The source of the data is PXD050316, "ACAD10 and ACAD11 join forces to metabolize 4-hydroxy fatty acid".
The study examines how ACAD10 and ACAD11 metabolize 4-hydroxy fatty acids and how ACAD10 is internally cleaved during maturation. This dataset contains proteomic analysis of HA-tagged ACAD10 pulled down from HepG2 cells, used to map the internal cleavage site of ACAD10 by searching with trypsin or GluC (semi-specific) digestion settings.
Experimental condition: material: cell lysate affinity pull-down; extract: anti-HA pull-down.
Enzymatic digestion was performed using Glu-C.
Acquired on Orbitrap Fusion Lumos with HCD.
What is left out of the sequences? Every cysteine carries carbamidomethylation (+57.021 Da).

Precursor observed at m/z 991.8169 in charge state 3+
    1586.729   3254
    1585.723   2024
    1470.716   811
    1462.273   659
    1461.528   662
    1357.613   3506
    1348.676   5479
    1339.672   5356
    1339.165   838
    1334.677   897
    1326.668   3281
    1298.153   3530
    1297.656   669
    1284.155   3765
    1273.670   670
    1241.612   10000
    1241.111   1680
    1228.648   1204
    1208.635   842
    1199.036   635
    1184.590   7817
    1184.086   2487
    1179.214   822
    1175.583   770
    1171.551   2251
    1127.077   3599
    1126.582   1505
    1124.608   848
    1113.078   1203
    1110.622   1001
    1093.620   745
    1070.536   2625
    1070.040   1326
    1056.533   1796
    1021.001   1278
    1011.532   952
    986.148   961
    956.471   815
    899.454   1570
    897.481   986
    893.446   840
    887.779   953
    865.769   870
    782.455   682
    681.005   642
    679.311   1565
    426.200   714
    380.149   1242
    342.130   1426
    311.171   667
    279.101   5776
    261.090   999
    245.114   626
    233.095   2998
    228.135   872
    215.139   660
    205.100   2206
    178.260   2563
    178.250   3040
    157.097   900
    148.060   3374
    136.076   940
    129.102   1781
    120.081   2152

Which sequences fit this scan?
MEQNLRQGVDADIN(+0.98)GLRQVLDNLTME (confidence 0.95)

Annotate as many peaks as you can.
  279.101 y2
  1348.676 y24-NH3 2+
  1339.672 b24-NH3 2+
  1284.155 y23-H2O 2+
  1127.077 b20 2+ iso1
  1357.613 b12
  148.060 y1
  1586.729 b14 iso1
  233.095 a2
  1070.536 b19 2+ iso1
  1184.086 b21 2+
  1171.551 b10
  1585.723 b14
  1056.533 b9
  129.102 internal-GV-CO
  1241.111 b22 2+
  679.311 b12 2+
  1126.582 b20 2+
  1070.040 b19 2+
  380.149 y3
  261.090 b2
  986.148 p-NH3 3+
  157.097 internal-GV
  228.135 internal-NL
  893.446 y16-NH3 2+
  1339.165 b24-H2O 2+
  956.471 b17 2+
  1470.716 b13
  1175.583 b21-NH3 2+
  1297.656 b23 2+
  215.139 internal-LT